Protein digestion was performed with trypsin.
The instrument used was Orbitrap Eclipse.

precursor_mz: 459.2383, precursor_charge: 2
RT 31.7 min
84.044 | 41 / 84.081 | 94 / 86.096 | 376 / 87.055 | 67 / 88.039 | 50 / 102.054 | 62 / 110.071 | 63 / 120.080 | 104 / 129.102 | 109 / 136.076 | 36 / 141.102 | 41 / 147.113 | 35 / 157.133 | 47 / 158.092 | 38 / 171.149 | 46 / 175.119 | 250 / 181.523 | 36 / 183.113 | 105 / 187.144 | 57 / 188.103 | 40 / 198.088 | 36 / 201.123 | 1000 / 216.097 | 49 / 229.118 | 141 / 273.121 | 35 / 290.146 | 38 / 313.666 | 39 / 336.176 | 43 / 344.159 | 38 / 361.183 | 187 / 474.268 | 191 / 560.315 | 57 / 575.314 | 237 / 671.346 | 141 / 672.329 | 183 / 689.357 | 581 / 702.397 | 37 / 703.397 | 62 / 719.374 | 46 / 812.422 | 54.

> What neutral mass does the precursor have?
With 1.00728 as the proton mass, (m/z − 1.00728) × 2 = 916.462 Da.

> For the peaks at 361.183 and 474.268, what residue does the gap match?
The gap amounts to 113.085; the matching residue is leucine or isoleucine (L/I) at residue mass 113.084.

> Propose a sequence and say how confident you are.
DLNTLADR [99%]

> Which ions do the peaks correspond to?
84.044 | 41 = unknown / 84.081 | 94 = unknown / 86.096 | 376 = L/I immonium / 87.055 | 67 = N immonium / 88.039 | 50 = a1 / 102.054 | 62 = unknown / 110.071 | 63 = unknown / 120.080 | 104 = unknown / 129.102 | 109 = unknown / 136.076 | 36 = unknown / 141.102 | 41 = unknown / 147.113 | 35 = unknown / 157.133 | 47 = unknown / 158.092 | 38 = y1-NH3 / 171.149 | 46 = unknown / 175.119 | 250 = y1 / 181.523 | 36 = unknown / 183.113 | 105 = unknown / 187.144 | 57 = unknown / 188.103 | 40 = int. NT-CO / 198.088 | 36 = int. NT-H2O / 201.123 | 1000 = a2 / 216.097 | 49 = int. NT / 229.118 | 141 = b2 / 273.121 | 35 = y2-NH3 / 290.146 | 38 = y2 / 313.666 | 39 = unknown / 336.176 | 43 = y6-H2O 2+ / 344.159 | 38 = y3-NH3 / 361.183 | 187 = y3 / 474.268 | 191 = y4 / 560.315 | 57 = unknown / 575.314 | 237 = y5 / 671.346 | 141 = y6-H2O / 672.329 | 183 = y6-NH3 / 689.357 | 581 = y6 / 702.397 | 37 = unknown / 703.397 | 62 = unknown / 719.374 | 46 = unknown / 812.422 | 54 = unknown.

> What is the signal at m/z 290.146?
That's y2 at m/z 290.146, in other words the last 2 residues (DR), charge 1+.

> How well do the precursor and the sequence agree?
Taking 459.2380 as the calculated m/z, the error equals +0.7 ppm.

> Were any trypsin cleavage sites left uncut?
None were missed.